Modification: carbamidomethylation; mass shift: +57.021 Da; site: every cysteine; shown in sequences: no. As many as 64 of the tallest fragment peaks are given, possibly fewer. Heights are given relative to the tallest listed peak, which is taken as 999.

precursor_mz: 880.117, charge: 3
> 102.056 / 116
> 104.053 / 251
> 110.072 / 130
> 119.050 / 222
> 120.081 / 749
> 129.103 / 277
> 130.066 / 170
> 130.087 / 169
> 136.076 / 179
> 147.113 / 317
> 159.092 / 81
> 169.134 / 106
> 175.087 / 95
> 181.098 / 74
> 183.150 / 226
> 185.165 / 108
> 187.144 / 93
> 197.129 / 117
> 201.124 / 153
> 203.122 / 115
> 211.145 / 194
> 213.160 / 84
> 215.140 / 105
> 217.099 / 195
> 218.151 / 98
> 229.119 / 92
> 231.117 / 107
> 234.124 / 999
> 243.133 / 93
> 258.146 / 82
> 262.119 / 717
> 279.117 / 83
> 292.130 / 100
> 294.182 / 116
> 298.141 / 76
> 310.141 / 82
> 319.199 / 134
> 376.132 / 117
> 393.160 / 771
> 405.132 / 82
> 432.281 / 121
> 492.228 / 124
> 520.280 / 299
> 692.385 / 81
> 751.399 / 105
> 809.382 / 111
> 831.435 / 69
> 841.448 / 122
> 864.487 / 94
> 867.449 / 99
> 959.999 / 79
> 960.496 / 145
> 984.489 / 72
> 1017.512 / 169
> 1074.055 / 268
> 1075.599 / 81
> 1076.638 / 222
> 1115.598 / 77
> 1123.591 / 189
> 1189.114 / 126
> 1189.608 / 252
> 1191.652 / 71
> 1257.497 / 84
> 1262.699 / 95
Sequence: NFMVIN[Deamidated]SVAFDHADPSIFTVLTAK
Reliability: firm, 99%
Chemical formula: C121H184N28O36S | Intensity explained: 69% | Bonds covered: 12 of 23 | Protein match: Homogentisate 1,2-dioxygenase (HGD, Q93099) | Protein's organism: Homo sapiens | Neutral mass: 2637.329 Da | Stretches of unproven order: N1-F2, S7-A9, F10-H12, A13-D14, P15-V20
Fragment annotation: a2 at 234.124, b3 at 393.160, imm. F at 120.081, b2 at 262.119, y1 at 147.113, y1-H2O at 129.103, y20++ at 1074.055, y22++ iso1 at 1189.608, imm. M at 104.053, y10 at 1076.638, y21++ at 1123.591, y19++ at 1017.512, y1-NH3 at 130.087, y2-NH3 at 201.124, y18++ iso1 at 960.496, y3 at 319.199, imm. H at 110.072, y22++ at 1189.114, b4 at 492.228, y4 at 432.281, int. LT-H2O at 197.129, b3-NH3 at 376.132, int. MV-CO at 203.122, int. VI-CO at 185.165, int. MV at 231.117, int. LT at 215.140, y2 at 218.151, y12 at 1262.699, int. LT-CO at 187.144, int. IN[Deamidated] at 229.119, int. VI at 213.160, int. FM at 279.117, int. SVA at 258.146, y18++ at 959.999, y15++ at 831.435

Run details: The sample originates from Homo sapiens. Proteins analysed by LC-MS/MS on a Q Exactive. Sample details: method: Q Exactive, LC-MS/MS. Proteins were digested with trypsin. The technique used to fragment the peptides was HCD.